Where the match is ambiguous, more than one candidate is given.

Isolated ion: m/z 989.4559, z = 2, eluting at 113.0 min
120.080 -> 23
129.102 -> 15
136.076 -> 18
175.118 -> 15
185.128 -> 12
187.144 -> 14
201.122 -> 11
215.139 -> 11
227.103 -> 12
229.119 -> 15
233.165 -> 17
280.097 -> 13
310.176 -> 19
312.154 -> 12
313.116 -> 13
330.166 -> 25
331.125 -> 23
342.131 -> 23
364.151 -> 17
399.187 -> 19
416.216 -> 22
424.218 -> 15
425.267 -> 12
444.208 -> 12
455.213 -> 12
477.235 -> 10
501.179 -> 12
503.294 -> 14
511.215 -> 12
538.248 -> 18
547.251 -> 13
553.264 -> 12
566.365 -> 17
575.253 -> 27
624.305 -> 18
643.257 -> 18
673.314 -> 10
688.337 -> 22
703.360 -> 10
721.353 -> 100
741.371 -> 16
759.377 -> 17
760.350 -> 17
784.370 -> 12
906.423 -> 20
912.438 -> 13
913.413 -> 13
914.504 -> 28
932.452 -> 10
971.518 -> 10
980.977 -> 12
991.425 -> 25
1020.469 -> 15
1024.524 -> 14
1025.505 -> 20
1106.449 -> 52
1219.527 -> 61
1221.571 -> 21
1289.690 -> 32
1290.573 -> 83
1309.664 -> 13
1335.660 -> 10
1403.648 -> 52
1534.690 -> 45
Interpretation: AGSDIMLALDC[+57.0215]ASSEFYK - 90%
Modified residues: carbamidomethylation on C11
Calculated monoisotopic mass: 1976.8860 Da
Precursor mass error: +5.7 ppm
Intensity explained: 48%
Cleavages seen: 10 of 17
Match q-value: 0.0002
Precursor neutral mass: 1976.897 Da
Assigned peaks: {"imm F": 120.080, "y1-H2O": 129.102, "imm Y": 136.076, "internal-LA": 185.128, "internal-DI-CO": 201.122, "internal-DI": 229.119, "y2": 310.176, "b4-H2O": 313.116, "b4": 331.125, "internal-SEF": 364.151, "a5": 416.216, "b5": 444.208, "a6": 547.251, "b6": 575.253, "y5": 673.314, "b7": 688.337, "b8-H2O": 741.371, "b8": 759.377, "y6": 760.350, "y8": 991.425, "y9": 1106.449, "y10": 1219.527, "y11": 1290.573, "y12": 1403.648, "y13": 1534.690}

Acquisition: Digestion enzyme: trypsin. MS/MS on LTQ Orbitrap, fragmentation by HCD.